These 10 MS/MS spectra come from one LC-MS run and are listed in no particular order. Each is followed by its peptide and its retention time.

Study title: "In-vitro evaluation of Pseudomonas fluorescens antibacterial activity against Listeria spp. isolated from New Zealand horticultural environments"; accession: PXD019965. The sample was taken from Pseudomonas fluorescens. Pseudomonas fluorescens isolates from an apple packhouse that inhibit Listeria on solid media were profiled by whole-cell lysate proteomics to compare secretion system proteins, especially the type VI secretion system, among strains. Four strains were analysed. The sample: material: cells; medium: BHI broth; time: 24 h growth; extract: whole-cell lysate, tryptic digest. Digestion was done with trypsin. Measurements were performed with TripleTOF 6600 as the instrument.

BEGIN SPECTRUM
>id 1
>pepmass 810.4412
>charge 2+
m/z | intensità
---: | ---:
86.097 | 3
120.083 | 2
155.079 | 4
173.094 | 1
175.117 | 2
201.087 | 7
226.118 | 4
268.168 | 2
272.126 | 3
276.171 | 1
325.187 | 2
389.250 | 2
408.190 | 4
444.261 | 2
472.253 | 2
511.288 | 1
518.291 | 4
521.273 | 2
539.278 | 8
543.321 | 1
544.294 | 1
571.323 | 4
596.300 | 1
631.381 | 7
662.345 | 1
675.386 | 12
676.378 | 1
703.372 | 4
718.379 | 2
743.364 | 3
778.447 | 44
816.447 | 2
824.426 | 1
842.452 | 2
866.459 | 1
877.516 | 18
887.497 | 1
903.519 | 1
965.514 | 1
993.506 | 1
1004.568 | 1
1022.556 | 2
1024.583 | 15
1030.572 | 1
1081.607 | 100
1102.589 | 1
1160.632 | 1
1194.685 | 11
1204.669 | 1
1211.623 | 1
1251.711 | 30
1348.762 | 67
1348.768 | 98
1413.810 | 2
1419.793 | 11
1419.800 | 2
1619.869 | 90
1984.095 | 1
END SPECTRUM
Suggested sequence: EAAPGLGFVFLELTR
Posterior probability: 0.99
Labelled peaks:
y1 175.117
y2 276.171
y3 389.250
y4 518.291
y5 631.381
y6 778.447
y7 877.516
y8 1024.583
y9 1081.607
y10 1194.685
y11 1251.711
y12 1348.762
y13 1419.800
b2 201.087
b3 272.126
b6 539.278
b7 596.300
b8 743.364
b9 842.452
b11 1102.589
b5-18 408.190
b6-18 521.273
b9-18 824.426
a2 173.094
a6 511.288
internal APG 226.118
internal PGL 268.168
internal PGLG 325.187
internal PGLGF 472.253
internal PGLGFV 571.323
immonium L/I 86.097
immonium F 120.083
Recorded at 113.1 min

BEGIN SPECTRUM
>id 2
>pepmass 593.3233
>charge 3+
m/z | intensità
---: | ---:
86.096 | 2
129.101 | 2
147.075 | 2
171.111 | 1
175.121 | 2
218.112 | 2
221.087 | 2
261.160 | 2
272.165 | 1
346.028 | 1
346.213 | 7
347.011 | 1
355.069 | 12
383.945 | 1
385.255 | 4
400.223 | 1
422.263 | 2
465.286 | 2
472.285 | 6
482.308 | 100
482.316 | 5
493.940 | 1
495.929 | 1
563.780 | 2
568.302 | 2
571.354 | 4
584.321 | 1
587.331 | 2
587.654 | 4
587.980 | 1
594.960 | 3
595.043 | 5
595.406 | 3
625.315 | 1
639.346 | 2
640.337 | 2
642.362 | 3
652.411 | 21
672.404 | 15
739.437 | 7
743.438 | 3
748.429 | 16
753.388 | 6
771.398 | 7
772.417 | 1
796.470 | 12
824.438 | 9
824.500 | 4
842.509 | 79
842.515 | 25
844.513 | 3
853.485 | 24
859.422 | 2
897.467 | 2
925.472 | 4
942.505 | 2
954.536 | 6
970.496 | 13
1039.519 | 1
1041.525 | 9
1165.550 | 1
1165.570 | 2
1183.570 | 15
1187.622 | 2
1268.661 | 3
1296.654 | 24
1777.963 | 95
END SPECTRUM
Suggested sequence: AKEAPAAGGATGGSGIPPIR
Posterior probability: 0.99
Labelled peaks:
y1 175.121
y3 385.255
y4 482.308
y6 652.411
y7 739.437
y8 796.470
y9 853.485
y10 954.536
b4 400.223
b6 568.302
b7 639.346
b9 753.388
b10 824.438
b11 925.472
b13 1039.519
b14^2 563.780
b15 1183.570
b16 1296.654
y4-17 465.286
b15-18 1165.550
a16 1268.661
prec-17^3 587.654
prec 1777.963
internal GI 171.111
immonium L/I 86.096
Recorded at 49.1 min

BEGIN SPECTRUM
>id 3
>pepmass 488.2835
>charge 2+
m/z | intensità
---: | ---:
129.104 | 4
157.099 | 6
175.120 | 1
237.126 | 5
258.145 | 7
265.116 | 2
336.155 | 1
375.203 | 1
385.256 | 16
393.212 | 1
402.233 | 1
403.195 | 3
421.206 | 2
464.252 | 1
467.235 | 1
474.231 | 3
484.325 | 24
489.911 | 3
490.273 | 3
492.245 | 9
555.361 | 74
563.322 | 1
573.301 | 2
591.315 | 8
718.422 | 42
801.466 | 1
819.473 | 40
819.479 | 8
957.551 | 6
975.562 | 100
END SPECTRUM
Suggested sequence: GVTYAVPLR
Posterior probability: 0.99
Labelled peaks:
y1 175.120
y3 385.256
y4 484.325
y5 555.361
y6 718.422
y7 819.473
b2 157.099
b3 258.145
b4 421.206
b5 492.245
b6 591.315
b4-18 403.195
b5-18 474.231
b6-18 573.301
a2 129.104
a4 393.212
a5 464.252
a6 563.322
prec 975.562
internal TY 265.116
internal TYA 336.155
Recorded at 58.3 min

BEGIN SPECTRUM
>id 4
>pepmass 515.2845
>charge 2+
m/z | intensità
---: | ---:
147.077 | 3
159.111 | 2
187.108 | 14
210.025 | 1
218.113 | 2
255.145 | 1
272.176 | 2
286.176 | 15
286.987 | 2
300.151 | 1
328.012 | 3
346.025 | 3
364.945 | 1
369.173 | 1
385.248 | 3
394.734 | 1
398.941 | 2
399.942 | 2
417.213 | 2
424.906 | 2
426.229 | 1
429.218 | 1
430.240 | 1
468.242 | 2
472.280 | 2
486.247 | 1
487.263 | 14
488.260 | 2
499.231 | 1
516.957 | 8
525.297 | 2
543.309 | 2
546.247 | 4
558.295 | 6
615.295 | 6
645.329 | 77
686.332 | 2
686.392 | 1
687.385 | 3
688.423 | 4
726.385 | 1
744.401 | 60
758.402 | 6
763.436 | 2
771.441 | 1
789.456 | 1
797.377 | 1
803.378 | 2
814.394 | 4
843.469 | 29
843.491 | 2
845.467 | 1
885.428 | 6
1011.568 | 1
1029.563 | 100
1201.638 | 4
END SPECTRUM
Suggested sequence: SVVVSAGGTPR
Posterior probability: 0.99
Labelled peaks:
y2 272.176
y4 430.240
y5 487.263
y6 558.295
y7 645.329
y8 744.401
y9 843.469
b2 187.108
b3 286.176
b4 385.248
b5 472.280
b6 543.309
b9 758.402
y2-17 255.145
y8-18 726.385
b6-18 525.297
a2 159.111
prec 1029.563
Recorded at 36.6 min

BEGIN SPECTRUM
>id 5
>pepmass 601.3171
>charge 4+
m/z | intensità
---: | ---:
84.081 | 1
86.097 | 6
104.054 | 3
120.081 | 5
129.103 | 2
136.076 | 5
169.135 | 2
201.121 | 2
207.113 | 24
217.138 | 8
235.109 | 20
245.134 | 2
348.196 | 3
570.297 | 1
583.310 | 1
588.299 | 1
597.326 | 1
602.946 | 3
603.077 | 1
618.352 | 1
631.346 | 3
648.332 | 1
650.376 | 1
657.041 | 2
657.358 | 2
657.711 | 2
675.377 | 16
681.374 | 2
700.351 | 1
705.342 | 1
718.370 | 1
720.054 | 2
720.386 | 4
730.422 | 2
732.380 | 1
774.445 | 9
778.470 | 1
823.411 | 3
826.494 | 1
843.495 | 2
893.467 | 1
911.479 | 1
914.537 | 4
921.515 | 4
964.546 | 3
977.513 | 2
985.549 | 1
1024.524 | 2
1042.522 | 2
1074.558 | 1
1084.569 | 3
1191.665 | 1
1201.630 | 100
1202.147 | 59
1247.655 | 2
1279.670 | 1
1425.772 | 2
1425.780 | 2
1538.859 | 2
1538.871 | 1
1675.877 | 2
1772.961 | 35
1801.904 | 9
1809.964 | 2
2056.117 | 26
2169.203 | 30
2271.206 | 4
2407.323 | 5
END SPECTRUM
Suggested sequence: MLDLKPADGTLYYFVGSDKLR
Posterior probability: 0.99
Labelled peaks:
y5 618.352
y6 675.377
y7 774.445
y8 921.515
y9 1084.569
y10 1247.655
y16 1801.904
y19^3 720.054
y20 2271.206
b2 245.134
b10 1042.522
y6-18 657.358
b6-17 681.374
b10-18 1024.524
b13-18^2 732.380
a2 217.138
prec^2 1201.630
immonium K-17 84.081
immonium L/I 86.097
immonium M 104.054
immonium F 120.081
immonium Y 136.076
y19^3 M+1 720.386
Recorded at 89.4 min

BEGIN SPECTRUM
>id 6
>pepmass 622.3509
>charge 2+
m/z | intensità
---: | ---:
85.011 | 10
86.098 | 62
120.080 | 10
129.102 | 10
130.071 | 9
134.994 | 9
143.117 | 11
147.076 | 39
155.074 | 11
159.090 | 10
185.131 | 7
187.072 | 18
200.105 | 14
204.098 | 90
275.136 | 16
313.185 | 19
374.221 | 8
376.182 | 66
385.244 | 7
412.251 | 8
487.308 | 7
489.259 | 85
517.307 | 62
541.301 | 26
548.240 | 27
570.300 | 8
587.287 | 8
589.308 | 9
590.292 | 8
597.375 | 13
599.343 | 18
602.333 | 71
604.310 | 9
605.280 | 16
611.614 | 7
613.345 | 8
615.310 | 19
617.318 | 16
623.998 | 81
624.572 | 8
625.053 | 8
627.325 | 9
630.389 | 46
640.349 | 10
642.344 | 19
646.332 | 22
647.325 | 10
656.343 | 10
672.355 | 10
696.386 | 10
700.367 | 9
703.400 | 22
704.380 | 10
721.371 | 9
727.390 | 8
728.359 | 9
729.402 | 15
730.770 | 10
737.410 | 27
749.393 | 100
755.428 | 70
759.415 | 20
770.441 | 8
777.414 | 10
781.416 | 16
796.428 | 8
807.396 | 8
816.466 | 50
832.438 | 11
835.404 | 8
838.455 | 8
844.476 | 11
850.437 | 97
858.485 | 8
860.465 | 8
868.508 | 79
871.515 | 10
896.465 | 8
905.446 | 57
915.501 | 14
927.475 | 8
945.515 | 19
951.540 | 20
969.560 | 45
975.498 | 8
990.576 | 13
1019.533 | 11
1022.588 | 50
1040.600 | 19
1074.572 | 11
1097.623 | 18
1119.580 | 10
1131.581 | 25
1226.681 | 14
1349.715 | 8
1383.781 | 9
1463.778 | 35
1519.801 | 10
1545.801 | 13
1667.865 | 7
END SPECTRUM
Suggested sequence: LAQVETLLTAGQ
Posterior probability: 0.99
Labelled peaks:
y1 147.076
y2 204.098
y3 275.136
y4 376.182
y5 489.259
y7 703.400
y8 832.438
b2 185.131
b3 313.185
b4 412.251
b5 541.301
b6 642.344
b7 755.428
b8 868.508
b9 969.560
b10 1040.600
b11 1097.623
y2-17 187.072
b7-18 737.410
b9-18 951.540
b10-18 1022.588
prec-18^2 613.345
immonium L/I 86.098
Probably mixed in: YRIGVDSNLTFLDAQR (3+, m/z 623.33): y6 749.393, y7 850.437, b8 905.446, b10 1119.580
Recorded at 78.7 min

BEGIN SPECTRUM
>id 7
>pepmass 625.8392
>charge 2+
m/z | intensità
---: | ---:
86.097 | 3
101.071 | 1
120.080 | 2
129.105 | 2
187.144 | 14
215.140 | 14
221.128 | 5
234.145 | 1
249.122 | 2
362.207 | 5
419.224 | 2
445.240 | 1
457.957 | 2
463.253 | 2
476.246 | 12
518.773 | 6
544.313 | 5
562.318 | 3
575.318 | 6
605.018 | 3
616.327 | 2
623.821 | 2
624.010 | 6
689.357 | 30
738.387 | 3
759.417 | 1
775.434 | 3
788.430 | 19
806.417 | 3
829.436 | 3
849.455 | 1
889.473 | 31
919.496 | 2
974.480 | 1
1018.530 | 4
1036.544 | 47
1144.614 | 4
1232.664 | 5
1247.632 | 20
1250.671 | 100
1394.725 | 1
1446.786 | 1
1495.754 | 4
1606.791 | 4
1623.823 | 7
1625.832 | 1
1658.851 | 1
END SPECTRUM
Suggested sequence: TLFTVNVGGQSK
Posterior probability: 0.99
Labelled peaks:
y2 234.145
y4 419.224
y5 476.246
y6 575.318
y7 689.357
y8 788.430
y9^2 445.240
y10 1036.544
y10^2 518.773
b2 215.140
b3 362.207
b4 463.253
b5 562.318
b7 775.434
b9 889.473
y10-18 1018.530
b5-18 544.313
a2 187.144
prec 1250.671
internal FT-28 221.128
internal FT 249.122
immonium L/I 86.097
immonium Q 101.071
immonium F 120.080
Recorded at 64.3 min

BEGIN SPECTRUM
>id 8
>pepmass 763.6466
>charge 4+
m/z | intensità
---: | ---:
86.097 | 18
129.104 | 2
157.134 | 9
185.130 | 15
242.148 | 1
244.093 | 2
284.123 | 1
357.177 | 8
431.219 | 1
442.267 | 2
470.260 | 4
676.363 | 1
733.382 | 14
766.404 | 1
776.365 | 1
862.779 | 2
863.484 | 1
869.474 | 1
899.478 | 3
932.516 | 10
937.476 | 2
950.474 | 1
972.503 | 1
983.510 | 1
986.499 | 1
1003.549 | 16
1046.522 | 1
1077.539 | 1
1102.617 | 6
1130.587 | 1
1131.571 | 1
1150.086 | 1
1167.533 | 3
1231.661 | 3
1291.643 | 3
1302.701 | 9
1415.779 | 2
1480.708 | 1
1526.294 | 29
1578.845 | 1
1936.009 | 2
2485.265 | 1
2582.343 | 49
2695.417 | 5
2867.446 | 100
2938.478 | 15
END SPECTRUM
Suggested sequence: LAGDLPADFSEKASAYIAEVAAKGETIASR
Posterior probability: 0.99
Labelled peaks:
y6 676.363
y7 733.382
y9 932.516
y10 1003.549
y11 1102.617
y12 1231.661
y13 1302.701
y14 1415.779
y15 1578.845
y22^2 1150.086
y24 2485.265
y25^2 1291.643
y26 2695.417
y27^3 937.476
y28 2867.446
y29 2938.478
b2 185.130
b3 242.148
b4 357.177
b5 470.260
a2 157.134
a5 442.267
internal AGD 244.093
internal PAD 284.123
immonium L/I 86.097
Recorded at 104.0 min

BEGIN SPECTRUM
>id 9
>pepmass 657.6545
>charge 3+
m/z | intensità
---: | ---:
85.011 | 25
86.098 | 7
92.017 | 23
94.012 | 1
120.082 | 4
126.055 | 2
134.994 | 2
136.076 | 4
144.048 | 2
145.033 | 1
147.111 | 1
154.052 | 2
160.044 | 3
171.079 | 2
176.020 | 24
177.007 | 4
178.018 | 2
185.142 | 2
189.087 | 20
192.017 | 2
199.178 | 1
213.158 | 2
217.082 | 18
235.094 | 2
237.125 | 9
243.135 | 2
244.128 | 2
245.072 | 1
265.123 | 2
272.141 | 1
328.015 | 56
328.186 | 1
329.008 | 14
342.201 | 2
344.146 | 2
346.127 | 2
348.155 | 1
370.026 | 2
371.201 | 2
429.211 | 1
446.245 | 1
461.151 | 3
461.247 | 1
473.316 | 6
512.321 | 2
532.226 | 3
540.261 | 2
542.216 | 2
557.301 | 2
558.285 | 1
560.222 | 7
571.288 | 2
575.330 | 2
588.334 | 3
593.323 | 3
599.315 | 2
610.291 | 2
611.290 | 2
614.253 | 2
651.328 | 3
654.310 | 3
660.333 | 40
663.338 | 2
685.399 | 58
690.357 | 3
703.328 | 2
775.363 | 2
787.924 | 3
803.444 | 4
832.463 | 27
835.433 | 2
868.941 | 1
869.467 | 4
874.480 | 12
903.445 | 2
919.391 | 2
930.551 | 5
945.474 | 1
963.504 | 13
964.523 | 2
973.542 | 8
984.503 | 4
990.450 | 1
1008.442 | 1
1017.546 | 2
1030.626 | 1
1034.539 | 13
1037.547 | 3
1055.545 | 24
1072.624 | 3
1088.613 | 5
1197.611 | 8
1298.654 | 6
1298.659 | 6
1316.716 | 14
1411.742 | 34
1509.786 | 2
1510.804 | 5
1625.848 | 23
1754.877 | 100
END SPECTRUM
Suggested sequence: SEEDVLTYAMFPDIGRK
Posterior probability: 0.99
Labelled peaks:
y1 147.111
y4 473.316
y6 685.399
y7 832.463
y8 963.504
y9 1034.539
y10 1197.611
y10^2 599.315
y11 1298.654
y12 1411.742
y13 1510.804
y14 1625.848
y15 1754.877
b2 217.082
b3 346.127
b4 461.151
b5 560.222
b9 1008.442
y15-18^2 868.941
b5-18 542.216
b8-18 919.391
b9-18 990.450
a2 189.087
a5 532.226
internal VL 213.158
internal DVL 328.186
internal EDV 344.146
immonium L/I 86.098
immonium F 120.082
immonium Y 136.076
Recorded at 87.4 min

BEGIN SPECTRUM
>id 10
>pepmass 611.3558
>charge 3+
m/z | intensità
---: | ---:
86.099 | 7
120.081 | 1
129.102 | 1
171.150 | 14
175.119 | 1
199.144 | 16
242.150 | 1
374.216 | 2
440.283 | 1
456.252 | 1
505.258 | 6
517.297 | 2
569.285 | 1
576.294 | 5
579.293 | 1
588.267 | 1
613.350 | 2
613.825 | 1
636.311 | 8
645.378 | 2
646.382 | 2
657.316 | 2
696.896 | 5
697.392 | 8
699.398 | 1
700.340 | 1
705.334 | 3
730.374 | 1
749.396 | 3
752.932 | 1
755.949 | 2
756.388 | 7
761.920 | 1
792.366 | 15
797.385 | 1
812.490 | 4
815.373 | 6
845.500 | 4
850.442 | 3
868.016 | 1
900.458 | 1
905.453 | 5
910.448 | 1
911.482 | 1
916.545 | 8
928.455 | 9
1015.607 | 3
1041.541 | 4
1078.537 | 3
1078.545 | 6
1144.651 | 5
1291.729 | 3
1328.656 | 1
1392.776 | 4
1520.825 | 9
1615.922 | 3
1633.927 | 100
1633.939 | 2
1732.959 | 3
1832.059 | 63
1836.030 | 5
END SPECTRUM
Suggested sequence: VVLQTFEVASLKELQK
Posterior probability: 0.99
Labelled peaks:
y4 517.297
y7 845.500
y8 916.545
y9 1015.607
y10 1144.651
y11 1291.729
y12 1392.776
y12^2 696.896
y13 1520.825
y14 1633.927
y15 1732.959
b2 199.144
b4 440.283
y1-18 129.102
y14-18 1615.922
a2 171.150
prec 1832.059
internal LQ 242.150
immonium L/I 86.099
immonium F 120.081
y12^2 M+1 697.392
Probably mixed in: TQLQDAVPMTLGQEFR (3+, m/z 611.98): y1 175.119, y5 636.311, b6 657.316, y6 749.396, b7 756.388, y7 850.442, y9 1078.537
Recorded at 83.4 min